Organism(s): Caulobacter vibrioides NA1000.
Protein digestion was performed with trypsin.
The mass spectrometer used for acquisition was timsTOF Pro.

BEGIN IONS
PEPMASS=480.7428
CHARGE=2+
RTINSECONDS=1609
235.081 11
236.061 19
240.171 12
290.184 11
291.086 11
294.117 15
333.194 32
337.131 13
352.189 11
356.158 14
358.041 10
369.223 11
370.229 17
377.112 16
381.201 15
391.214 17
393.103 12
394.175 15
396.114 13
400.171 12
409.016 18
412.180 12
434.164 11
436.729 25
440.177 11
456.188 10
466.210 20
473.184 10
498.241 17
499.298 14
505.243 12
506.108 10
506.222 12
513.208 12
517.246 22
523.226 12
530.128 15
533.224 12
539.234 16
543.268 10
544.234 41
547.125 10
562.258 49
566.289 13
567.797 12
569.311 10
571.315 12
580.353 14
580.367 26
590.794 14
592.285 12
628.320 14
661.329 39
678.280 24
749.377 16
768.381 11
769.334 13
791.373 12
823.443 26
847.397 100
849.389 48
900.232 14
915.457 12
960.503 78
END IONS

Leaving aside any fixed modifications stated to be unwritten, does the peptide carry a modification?
The answer is no.

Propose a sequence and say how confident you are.
LGEVGDGWK [99%]

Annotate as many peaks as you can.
{"y2": 333.19, "y4": 505.24, "y5": 562.26, "y6": 661.33, "y8": 847.40}

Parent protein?
Acyl-CoA dehydrogenase (CCNA_02563, A0A0H3C9E8), residues 230 to 238.